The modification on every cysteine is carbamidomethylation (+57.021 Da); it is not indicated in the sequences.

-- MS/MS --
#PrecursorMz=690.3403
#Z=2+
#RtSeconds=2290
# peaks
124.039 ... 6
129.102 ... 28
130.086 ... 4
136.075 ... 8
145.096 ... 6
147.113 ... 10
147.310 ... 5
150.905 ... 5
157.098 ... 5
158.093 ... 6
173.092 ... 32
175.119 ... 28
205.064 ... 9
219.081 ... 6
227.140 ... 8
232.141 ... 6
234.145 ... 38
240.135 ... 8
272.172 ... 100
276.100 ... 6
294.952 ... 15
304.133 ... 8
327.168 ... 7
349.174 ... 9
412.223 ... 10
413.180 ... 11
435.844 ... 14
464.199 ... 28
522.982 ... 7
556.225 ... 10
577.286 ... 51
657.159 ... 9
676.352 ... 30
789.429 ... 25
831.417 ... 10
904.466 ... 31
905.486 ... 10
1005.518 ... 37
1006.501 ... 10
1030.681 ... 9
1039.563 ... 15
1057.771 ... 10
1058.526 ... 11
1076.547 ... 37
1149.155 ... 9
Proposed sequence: VGM[Oxidation]ATDLVLDDSK, 99%
Mods: oxidation on M3
Molecular formula: C57H98N14O23S
Monoisotopic mass: 1378.6650 Da
Mass error: +0.8 ppm
Cleavages seen: 11 of 12
Precursor neutral mass: 1378.666 Da
Order not fixed by the main ion series: V1-G2
Fragment ions: a2 129.10; y1-NH3 130.09; internal-AT-CO 145.10; y1 147.11; b2 157.10; internal-AT 173.09; internal-GM[Oxidation] 205.06; internal-M[Oxidation]A 219.08; y2 234.15; b3-CH4SO 240.14; internal-GM[Oxidation]A 276.10; b3 304.13; y3 349.17; b5-CH4SO 412.22; y4 464.20; y5 577.29; y6 676.35; y7 789.43; y8 904.47; y9 1005.52; y10-H2O 1058.53; y10 1076.55

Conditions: Organism of origin: Homo sapiens. Fragmentation was done with HCD.